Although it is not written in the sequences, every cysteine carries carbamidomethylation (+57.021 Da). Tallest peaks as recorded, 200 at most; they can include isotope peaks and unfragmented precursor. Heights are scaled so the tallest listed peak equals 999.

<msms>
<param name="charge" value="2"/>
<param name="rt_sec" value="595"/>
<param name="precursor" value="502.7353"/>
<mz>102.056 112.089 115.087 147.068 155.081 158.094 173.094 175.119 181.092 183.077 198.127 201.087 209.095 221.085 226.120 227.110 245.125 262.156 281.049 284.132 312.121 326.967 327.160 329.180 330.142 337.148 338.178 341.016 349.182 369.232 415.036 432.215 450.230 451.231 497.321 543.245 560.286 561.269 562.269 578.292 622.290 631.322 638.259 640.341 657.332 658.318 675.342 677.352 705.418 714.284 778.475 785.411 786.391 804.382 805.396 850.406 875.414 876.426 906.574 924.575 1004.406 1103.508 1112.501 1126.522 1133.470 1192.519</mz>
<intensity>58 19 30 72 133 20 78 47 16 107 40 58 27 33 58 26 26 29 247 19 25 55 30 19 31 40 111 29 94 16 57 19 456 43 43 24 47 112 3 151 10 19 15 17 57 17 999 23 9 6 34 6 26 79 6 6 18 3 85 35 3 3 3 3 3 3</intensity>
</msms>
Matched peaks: 175.12 is y1, 262.16 is y2, 349.18 is y3, 450.23 is y4, 578.29 is y5, 675.34 is y6, 338.18 is y6 2+, 804.38 is y7, 875.41 is y8, 201.09 is b2, 158.09 is y1-NH3, 245.13 is y2-NH3, 432.22 is y4-H2O, 560.29 is y5-H2O, 561.27 is y5-NH3, 657.33 is y6-H2O, 658.32 is y6-NH3, 183.08 is b2-H2O, 312.12 is b3-H2O, 102.06 is a1, 173.09 is a2, 226.12 is internal PQ, 451.23 is y4 13C, 562.27 is y5-NH3 13C
Proposed sequence: EAEPQTSSR 99%
Modifications: none; Explained intensity: 67%; Bond coverage: 8 of 8; Protein: Gap junction alpha-3 protein (GJA3, P41987); Observed mass: 1003.456 Da

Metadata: Sample origin: Bos taurus. Proteins were cut into peptides with trypsin. These spectra were measured on TripleTOF 5600.